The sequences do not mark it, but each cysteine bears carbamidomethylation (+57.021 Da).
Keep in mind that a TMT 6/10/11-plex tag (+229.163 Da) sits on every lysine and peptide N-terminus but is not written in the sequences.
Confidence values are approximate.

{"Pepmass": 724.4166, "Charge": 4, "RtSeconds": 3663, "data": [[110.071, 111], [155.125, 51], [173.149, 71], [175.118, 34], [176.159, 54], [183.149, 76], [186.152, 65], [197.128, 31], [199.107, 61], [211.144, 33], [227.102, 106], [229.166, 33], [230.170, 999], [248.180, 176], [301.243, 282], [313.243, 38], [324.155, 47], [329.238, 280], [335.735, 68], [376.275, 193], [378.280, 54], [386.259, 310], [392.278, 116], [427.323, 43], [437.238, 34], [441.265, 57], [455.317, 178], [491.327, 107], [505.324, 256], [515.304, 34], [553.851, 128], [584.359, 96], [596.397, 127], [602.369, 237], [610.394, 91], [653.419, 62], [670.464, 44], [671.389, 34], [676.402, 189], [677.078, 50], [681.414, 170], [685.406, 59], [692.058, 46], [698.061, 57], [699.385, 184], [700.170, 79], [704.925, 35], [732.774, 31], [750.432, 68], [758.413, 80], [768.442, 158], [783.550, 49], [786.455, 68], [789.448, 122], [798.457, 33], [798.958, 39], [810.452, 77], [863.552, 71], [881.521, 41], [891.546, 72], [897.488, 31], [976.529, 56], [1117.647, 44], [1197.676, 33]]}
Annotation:
- whole tag, 230.170
- a1, 301.243
- internal-PEP, 324.155
- b1, 329.238
- y1, 376.275
- b3^2+, 392.278
- internal-PEPI, 437.238
- b6^2+, 553.851
- y3-H2O, 584.359
- y3, 602.369
- b7^2+, 610.394
- y4-H3PO4, 671.389
- y8-H3PO4^2+, 676.402
- b12^3+, 677.078
- internal-PKPE, 681.414
- y5-H3PO4, 768.442
- b3, 783.550
- y10-H3PO4^2+, 789.448
- internal-PEPKE, 810.452
- internal-PKPEPI, 891.546
- y6-H3PO4, 897.488
Possible identities:
1. VPKPEPIPEPKEPS[Phospho]PEK [99%]
Modified residues: phosphorylation on S14
Elemental formula: C119[13C]16H221N24[15N]4O38P
Precursor mass error: -0.2 ppm
Intensity explained: 51%
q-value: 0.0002
Protein match: Serine/arginine repetitive matrix protein 1 (SRRM1, Q8IYB3)
Stretches of unproven order: P2-K3, P4-P6, P8-E12, P13-S14, P15-E16

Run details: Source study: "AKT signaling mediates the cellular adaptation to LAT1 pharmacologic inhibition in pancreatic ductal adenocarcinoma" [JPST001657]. The sample was prepared from Homo sapiens. The digesting enzyme was trypsin. Instrument used: Q Exactive.